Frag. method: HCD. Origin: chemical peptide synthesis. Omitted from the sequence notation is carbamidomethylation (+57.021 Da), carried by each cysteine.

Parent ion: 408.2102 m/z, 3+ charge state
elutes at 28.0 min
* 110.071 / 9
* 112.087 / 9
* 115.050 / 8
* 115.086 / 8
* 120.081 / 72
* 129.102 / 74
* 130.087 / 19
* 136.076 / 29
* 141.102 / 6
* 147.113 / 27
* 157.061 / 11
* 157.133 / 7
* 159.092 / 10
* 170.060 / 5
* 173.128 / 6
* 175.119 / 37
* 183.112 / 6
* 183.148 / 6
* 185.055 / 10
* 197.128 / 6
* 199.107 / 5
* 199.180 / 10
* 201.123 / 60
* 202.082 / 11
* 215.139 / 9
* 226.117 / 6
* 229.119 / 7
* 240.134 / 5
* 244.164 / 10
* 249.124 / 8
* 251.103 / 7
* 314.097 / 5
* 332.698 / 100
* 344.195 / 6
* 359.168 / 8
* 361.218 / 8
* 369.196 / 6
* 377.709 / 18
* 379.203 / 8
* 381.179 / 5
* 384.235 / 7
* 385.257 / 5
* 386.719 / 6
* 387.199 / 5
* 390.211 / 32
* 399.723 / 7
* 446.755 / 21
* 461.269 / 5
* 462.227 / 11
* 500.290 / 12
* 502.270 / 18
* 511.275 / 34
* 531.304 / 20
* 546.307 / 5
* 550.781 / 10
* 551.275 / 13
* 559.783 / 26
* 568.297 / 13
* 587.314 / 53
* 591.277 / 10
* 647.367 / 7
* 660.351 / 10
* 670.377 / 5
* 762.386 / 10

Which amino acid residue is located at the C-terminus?
R (arginine).

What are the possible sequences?
SNELDFRSVR
Confidence in the match: 99%

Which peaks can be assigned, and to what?
m/z 112.087: immonium R-NH3
m/z 120.081: immonium F
m/z 175.119: y1
m/z 185.055: b2-NH3
m/z 201.123: int(LD-CO)
m/z 202.082: b2
m/z 229.119: int(LD)
m/z 314.097: b3-NH3
m/z 332.698: y5^2
m/z 344.195: y3-NH3
m/z 361.218: y3
m/z 379.203: y9^3
m/z 390.211: y6^2
m/z 446.755: y7^2
m/z 500.290: y4-NH3
m/z 502.270: y8-H2O^2
m/z 511.275: y8^2
m/z 559.783: y9-NH3^2
m/z 568.297: y9^2
m/z 647.367: y5-NH3
m/z 762.386: y6-NH3